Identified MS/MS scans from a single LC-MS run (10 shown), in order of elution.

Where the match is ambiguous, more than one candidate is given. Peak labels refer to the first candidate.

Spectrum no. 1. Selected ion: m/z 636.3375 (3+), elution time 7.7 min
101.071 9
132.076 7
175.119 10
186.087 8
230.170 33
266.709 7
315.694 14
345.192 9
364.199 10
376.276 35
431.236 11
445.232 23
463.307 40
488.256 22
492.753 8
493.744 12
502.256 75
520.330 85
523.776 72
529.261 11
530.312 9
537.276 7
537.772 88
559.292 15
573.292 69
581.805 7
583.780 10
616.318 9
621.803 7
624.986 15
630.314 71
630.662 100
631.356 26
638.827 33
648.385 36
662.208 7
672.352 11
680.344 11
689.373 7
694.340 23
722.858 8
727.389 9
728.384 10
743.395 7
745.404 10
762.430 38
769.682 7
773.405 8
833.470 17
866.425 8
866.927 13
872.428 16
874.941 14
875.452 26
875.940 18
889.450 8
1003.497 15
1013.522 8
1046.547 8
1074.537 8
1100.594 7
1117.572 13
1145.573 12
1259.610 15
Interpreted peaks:
m/z 101.071: imm Q
m/z 186.087: internal NA
m/z 230.170: whole tag
m/z 315.694: y4-H2O++
m/z 345.192: b4++
m/z 376.276: y1+
m/z 445.232: b6++
m/z 463.307: y2+
m/z 493.744: b7-NH3++
m/z 502.256: b7++
m/z 520.330: y3+
m/z 529.261: b8-NH3++
m/z 537.772: b8++
m/z 573.292: b9++
m/z 621.803: b10-NH3++
m/z 630.314: b10++
m/z 630.662: precursor-NH3+++
m/z 631.356: y4-NH3+
m/z 648.385: y4+
m/z 672.352: b4-NH3+
m/z 689.373: b4+
m/z 694.340: b11++
m/z 722.858: b12++
m/z 743.395: b5-NH3+
m/z 745.404: y5-NH3+
m/z 762.430: y5+
m/z 833.470: y6+
m/z 872.428: b6-NH3+
m/z 889.450: b6+
m/z 1003.497: b7+
m/z 1046.547: a8+
m/z 1074.537: b8+
m/z 1117.572: a9+
m/z 1145.573: b9+
m/z 1259.610: b10+
Proposed sequence: [TMT6plex]-SRSEAENAANQGSK[TMT6plex] (prob. 99%)
Chemical formula: C71[13C]8H133N23[15N]2O29 | Explained intensity: 71% | Protein match: RNA binding motif protein 27 (RBM27, F1NM59) | Position in protein: 935-948 | Protein's organism: Gallus gallus

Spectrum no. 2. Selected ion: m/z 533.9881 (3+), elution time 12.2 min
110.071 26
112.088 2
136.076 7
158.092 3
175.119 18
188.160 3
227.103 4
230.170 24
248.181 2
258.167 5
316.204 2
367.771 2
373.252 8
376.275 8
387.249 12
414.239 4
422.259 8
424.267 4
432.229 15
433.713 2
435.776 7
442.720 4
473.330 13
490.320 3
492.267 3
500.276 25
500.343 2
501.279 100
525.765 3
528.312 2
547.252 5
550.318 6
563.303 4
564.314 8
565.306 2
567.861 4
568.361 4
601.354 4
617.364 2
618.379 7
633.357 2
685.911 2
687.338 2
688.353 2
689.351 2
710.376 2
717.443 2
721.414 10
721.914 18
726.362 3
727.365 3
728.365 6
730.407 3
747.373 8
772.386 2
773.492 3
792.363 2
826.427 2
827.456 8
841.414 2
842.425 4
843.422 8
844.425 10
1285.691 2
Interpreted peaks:
m/z 230.170: whole tag
m/z 376.275: y1+
m/z 387.249: b3++
m/z 414.239: y5++
m/z 435.776: b4++
m/z 473.330: y2+
m/z 528.312: precursor-NH3+++
m/z 564.314: b6++
m/z 633.357: y3+
m/z 730.407: y4+
m/z 773.492: b3+
m/z 827.456: y5+
Proposed sequence: [TMT6plex]-GK[TMT6plex]EPPC[Carbamidomethyl]PK[TMT6plex] (prob. 90%)
Chemical formula: C63[13C]12H125N14[15N]3O18S | Explained intensity: 20% | Protein match: Zinc finger protein 330 (ZNF330, E1C2N4) | Position in protein: 208-215 | Protein's organism: Gallus gallus
Likely interfering peptide: [TMT6plex]-DSDLSHVQNK[TMT6plex] [z=3] - b2+ 432.229, y2+ 490.320, b3+ 547.252, y3+ 618.379, y4+ 717.443, b5+ 747.373

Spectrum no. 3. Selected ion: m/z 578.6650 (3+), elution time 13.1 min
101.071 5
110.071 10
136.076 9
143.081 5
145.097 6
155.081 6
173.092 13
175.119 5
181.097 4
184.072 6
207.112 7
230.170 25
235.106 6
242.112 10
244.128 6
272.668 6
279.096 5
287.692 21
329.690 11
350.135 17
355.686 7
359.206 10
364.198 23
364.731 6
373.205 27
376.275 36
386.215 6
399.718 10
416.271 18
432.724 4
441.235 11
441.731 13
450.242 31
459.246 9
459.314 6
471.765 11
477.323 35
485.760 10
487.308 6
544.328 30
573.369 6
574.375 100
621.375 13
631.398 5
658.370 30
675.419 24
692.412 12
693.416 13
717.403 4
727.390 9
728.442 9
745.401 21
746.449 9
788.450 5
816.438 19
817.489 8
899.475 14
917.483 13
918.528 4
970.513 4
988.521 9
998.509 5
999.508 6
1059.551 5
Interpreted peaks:
m/z 101.071: imm Q
m/z 143.081: internal AA
m/z 145.097: internal AT-CO
m/z 155.081: internal AT-H2O
m/z 173.092: internal AT
m/z 230.170: whole tag
m/z 244.128: internal ATA
m/z 287.692: y3++
m/z 364.731: y5-H2O++
m/z 376.275: y1+
m/z 416.271: b2+
m/z 459.314: y2-H2O+
m/z 477.323: y2+
m/z 544.328: b3+
m/z 574.375: y3+
m/z 658.370: b4+
m/z 675.419: y4+
m/z 717.403: a5+
m/z 727.390: b5-H2O+
m/z 728.442: y5-H2O+
m/z 745.401: b5+
m/z 746.449: y5+
m/z 816.438: b6+
m/z 817.489: y6+
m/z 899.475: b7-H2O+
m/z 917.483: b7+
m/z 918.528: y7+
m/z 970.513: b8-H2O+
m/z 988.521: b8+
m/z 1059.551: b9+
Proposed sequence: [TMT6plex]-SVQNSATAATPTK[TMT6plex] (prob. 99%)
Chemical formula: C68[13C]8H130N18[15N]2O25 | Explained intensity: 60% | Protein match: Synergin gamma (SYNRG, A0A8V1AMG8) | Position in protein: 859-871 | Protein's organism: Gallus gallus

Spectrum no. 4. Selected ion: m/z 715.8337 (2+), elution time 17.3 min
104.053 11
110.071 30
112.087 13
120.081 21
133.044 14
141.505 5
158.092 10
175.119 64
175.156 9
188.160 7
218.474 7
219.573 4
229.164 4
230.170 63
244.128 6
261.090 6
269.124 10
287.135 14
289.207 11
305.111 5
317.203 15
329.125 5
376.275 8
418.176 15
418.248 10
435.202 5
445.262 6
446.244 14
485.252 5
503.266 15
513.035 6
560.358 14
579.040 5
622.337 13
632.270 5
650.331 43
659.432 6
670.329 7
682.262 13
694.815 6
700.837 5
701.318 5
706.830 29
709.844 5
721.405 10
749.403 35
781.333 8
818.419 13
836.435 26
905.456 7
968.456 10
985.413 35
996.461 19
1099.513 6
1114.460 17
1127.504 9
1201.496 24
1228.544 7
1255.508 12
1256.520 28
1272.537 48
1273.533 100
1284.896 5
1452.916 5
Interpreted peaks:
m/z 104.053: imm M
m/z 112.087: imm R-NH3
m/z 120.081: imm F
m/z 133.044: imm C(cam)
m/z 158.092: y1-NH3+
m/z 175.119: y1+
m/z 230.170: whole tag
m/z 261.090: internal ME
m/z 287.135: y2-NH3+
m/z 289.207: a1+
m/z 317.203: b1+
m/z 418.176: y3-NH3+
m/z 418.248: a2+
m/z 435.202: y3+
m/z 446.244: b2+
m/z 485.252: b3-H2O+
m/z 503.266: b3+
m/z 622.337: a4+
m/z 650.331: b4+
m/z 682.262: y5+
m/z 706.830: precursor-H2O++
m/z 721.405: a5+
m/z 749.403: b5+
m/z 781.333: y6+
m/z 818.419: b6-H2O+
m/z 836.435: b6+
m/z 985.413: y8+
m/z 996.461: b7+
m/z 1099.513: a8+
m/z 1114.460: y9+
m/z 1127.504: b8+
Proposed sequence: [TMT6plex]-SEGFVSC[Carbamidomethyl]MER (prob. 99%)
Chemical formula: C56[13C]4H96N15[15N]O20S2 | Explained intensity: 58% | Protein match: WDFY family member 4 (WDFY4, A0A8V0Z5Y1) | Position in protein: 2236-2245 | Protein's organism: Gallus gallus

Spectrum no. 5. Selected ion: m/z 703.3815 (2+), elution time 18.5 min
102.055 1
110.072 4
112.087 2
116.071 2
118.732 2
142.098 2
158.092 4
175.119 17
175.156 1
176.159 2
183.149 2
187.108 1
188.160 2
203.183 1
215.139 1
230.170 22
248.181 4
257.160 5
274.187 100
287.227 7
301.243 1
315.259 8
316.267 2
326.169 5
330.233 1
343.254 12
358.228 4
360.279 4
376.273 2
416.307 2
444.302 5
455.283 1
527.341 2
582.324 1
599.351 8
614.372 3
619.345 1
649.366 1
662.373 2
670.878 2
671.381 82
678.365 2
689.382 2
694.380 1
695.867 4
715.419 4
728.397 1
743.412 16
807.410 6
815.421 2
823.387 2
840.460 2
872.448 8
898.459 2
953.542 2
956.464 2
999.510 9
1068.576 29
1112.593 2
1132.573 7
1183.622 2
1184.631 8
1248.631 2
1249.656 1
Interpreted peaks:
m/z 102.055: imm E
m/z 112.087: imm R-NH3
m/z 158.092: y1-NH3+
m/z 175.119: y1+
m/z 230.170: whole tag
m/z 257.160: y2-NH3+
m/z 274.187: y2+
m/z 315.259: a1+
m/z 326.169: internal PID
m/z 343.254: b1+
m/z 416.307: a2+
m/z 444.302: b2+
m/z 527.341: b3-CH4SO+
m/z 582.324: y5-NH3+
m/z 599.351: y5+
m/z 614.372: b4-CH4SO+
m/z 671.381: precursor-CH4SO++
m/z 678.365: b4+
m/z 694.380: precursor-H2O++
m/z 728.397: y6+
m/z 743.412: b5-CH4SO+
m/z 807.410: b5+
m/z 815.421: y7+
m/z 840.460: b6-CH4SO+
m/z 898.459: y8-CH4SO+
m/z 953.542: b7-CH4SO+
m/z 999.510: y9-CH4SO+
m/z 1068.576: b8-CH4SO+
m/z 1132.573: b8+
Proposed sequence: [TMT6plex]-ITM[Oxidation]SEPIDVR (prob. 99%)
Chemical formula: C57[13C]4H105N14[15N]O20S | Explained intensity: 80% | Protein match: Alpha-2-macroglobulin-like protein 1 (A2ML4, A0A8V1A5K3) | Position in protein: 640-649 | Protein's organism: Gallus gallus

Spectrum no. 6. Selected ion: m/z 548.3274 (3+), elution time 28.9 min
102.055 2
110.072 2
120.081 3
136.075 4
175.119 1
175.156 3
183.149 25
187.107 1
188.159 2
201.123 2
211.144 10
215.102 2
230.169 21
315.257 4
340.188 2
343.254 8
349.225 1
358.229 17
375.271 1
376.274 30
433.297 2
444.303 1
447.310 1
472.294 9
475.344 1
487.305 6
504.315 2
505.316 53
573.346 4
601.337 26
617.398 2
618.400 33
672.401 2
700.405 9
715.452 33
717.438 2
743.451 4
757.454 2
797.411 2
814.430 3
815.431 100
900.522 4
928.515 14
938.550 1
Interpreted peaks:
m/z 102.055: imm E
m/z 183.149: internal LP-CO
m/z 187.107: internal VD-CO
m/z 211.144: internal LP
m/z 215.102: internal VD
m/z 230.169: whole tag
m/z 315.257: a1+
m/z 340.188: internal PLE
m/z 343.254: b1+
m/z 349.225: y4-H2O++
m/z 358.229: y4++
m/z 376.274: y1+
m/z 444.303: a2+
m/z 472.294: b2+
m/z 487.305: y2-H2O+
m/z 505.316: y2+
m/z 573.346: a3+
m/z 601.337: b3+
m/z 618.400: y3+
m/z 700.405: b4+
m/z 715.452: y4+
m/z 815.431: b5+
m/z 900.522: a6+
m/z 928.515: b6+
Proposed sequence: [TMT6plex]-IEEVDLPLEK[TMT6plex] (prob. 99%)
Chemical formula: C69[13C]8H129N13[15N]2O23 | Explained intensity: 91% | Protein match: Protein arginine N-methyltransferase 3 (PRMT3, A0A8V0ZDB7) | Position in protein: 325-334 | Protein's organism: Gallus gallus

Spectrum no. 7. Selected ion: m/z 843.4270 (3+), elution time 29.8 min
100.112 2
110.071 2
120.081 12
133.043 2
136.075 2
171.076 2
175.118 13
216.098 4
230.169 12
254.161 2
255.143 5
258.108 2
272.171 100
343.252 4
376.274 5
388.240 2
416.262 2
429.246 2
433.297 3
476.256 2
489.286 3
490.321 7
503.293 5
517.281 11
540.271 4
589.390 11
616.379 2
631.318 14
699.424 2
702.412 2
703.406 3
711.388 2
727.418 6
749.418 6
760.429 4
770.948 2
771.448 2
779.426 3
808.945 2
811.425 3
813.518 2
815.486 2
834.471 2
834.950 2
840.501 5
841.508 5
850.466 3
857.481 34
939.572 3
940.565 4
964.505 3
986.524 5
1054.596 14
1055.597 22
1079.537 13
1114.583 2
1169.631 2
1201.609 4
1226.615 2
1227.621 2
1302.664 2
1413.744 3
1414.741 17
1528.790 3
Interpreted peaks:
m/z 120.081: imm F
m/z 133.043: imm C(cam)
m/z 175.118: y1+
m/z 230.169: whole tag
m/z 343.252: b1+
m/z 416.262: y3+
m/z 429.246: y8++
m/z 490.321: b2+
m/z 503.293: y4+
m/z 589.390: b3+
m/z 616.379: y5+
m/z 703.406: y6+
m/z 749.418: b4+
m/z 760.429: y7+
m/z 850.466: b5+
m/z 857.481: y8+
m/z 964.505: b6+
m/z 986.524: y9+
m/z 1079.537: b7+
m/z 1114.583: y10+
m/z 1201.609: y11+
m/z 1226.615: b8+
m/z 1227.621: b8+ 13C
m/z 1302.664: y12+
Proposed sequence: [TMT6plex]-LFVC[Carbamidomethyl]TNDFTSQEPGSLSLQR (prob. 99%)
Chemical formula: C107[13C]4H175N28[15N]O36S | Explained intensity: 36% | Protein match: Dynamin-binding protein (DNMBP, A0A8V0ZUM6) | Position in protein: 135-154 | Protein's organism: Gallus gallus

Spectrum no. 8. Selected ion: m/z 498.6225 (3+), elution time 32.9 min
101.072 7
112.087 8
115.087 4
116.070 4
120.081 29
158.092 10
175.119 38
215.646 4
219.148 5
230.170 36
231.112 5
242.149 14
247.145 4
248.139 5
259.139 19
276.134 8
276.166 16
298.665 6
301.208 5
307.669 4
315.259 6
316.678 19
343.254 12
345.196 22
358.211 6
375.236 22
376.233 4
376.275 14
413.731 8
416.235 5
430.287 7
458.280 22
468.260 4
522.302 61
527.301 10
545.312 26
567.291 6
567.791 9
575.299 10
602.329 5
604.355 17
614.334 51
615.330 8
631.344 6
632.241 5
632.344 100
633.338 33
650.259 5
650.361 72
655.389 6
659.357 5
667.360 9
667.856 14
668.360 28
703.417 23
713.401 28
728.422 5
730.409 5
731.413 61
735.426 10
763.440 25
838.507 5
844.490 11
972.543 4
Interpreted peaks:
m/z 101.072: imm Q
m/z 112.087: imm R-NH3
m/z 120.081: imm F
m/z 158.092: y1-NH3+
m/z 175.119: y1+
m/z 219.148: internal FV-CO
m/z 230.170: whole tag
m/z 242.149: internal IQ
m/z 247.145: internal FV
m/z 248.139: internal QF-CO
m/z 259.139: y2-NH3+
m/z 276.134: internal QF
m/z 276.166: y2+
m/z 316.678: y5-H2O++
m/z 345.196: b1+
m/z 358.211: y3-NH3+
m/z 375.236: y3+
m/z 430.287: a2+
m/z 458.280: b2+
m/z 522.302: y4+
m/z 527.301: b3-H2O+
m/z 545.312: b3+
m/z 614.334: b4-H2O+
m/z 632.344: b4+
m/z 633.338: y5-NH3+
m/z 650.361: y5+
m/z 703.417: a5+
m/z 713.401: b5-H2O+
m/z 731.413: b5+
m/z 763.440: y6+
m/z 844.490: b6+
Proposed sequence: [TMT6plex]-DISSVIQFVTR (prob. 99%)
Chemical formula: C64[13C]4H113N16[15N]O20 | Explained intensity: 76%

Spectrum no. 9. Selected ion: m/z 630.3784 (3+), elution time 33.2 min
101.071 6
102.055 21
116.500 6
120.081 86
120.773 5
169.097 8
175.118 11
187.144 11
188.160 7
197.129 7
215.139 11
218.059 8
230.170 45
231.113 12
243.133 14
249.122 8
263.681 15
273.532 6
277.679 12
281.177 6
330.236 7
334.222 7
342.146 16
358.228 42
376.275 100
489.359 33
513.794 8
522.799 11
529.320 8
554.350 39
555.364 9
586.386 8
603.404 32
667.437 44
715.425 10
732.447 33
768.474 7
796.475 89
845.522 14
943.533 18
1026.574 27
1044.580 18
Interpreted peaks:
m/z 101.071: imm Q
m/z 102.055: imm E
m/z 120.081: imm F
m/z 187.144: internal TL-CO
m/z 197.129: internal PV
m/z 215.139: internal TL
m/z 230.170: whole tag
m/z 231.113: internal FT-H2O
m/z 243.133: internal LE
m/z 249.122: internal FT
m/z 330.236: a1+
m/z 358.228: b1+
m/z 376.275: y1+
m/z 489.359: y2+
m/z 554.350: b3+
m/z 586.386: y3-NH3+
m/z 603.404: y3+
m/z 667.437: b4+
m/z 715.425: y4-NH3+
m/z 732.447: y4+
m/z 796.475: b5+
m/z 845.522: y5+
m/z 943.533: b6+
m/z 1026.574: b7-H2O+
m/z 1044.580: b7+
Proposed sequence: [TMT6plex]-QPVLEFTLENLK[TMT6plex] (prob. 99%)
Chemical formula: C82[13C]8H147N17[15N]2O24 | Explained intensity: 83% | Protein match: KAT8 regulatory NSL complex subunit 1 (KANSL1, A0A3Q2UI25) | Position in protein: 129-140 | Protein's organism: Gallus gallus

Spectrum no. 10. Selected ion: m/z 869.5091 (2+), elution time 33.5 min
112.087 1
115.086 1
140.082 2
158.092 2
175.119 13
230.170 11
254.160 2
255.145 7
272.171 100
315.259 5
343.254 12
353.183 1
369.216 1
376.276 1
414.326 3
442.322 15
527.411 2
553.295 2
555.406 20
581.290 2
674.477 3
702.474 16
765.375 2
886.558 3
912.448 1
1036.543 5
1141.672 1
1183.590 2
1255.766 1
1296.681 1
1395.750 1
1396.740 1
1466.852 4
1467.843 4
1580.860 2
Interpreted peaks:
m/z 112.087: imm R-NH3
m/z 158.092: y1-NH3+
m/z 175.119: y1+
m/z 230.170: whole tag
m/z 254.160: y2-H2O+
m/z 255.145: y2-NH3+
m/z 272.171: y2+
m/z 315.259: a1+
m/z 343.254: b1+
m/z 353.183: internal PSPA
m/z 414.326: a2+
m/z 442.322: b2+
m/z 527.411: a3+
m/z 553.295: internal PSPASL
m/z 555.406: b3+
m/z 581.290: internal PASLPD
m/z 674.477: a4+
m/z 702.474: b4+
m/z 886.558: b6+
m/z 1036.543: y10+
m/z 1141.672: b9+
m/z 1395.750: y13+
m/z 1466.852: b12+
m/z 1467.843: b12+ 13C
Proposed sequence: [TMT6plex]-LVLFPSPASLPDPR (prob. 99%)
Chemical formula: C79[13C]4H133N18[15N]O21 | Explained intensity: 94%

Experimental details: Sample from Gallus gallus. Recorded for this sample: strain: specific-pathogen-free chicken; material: bursa of Fabricius; fraction: 5. Digestion of the proteins employed trypsin. Instrument: Q Exactive Plus (fragmentation by HCD).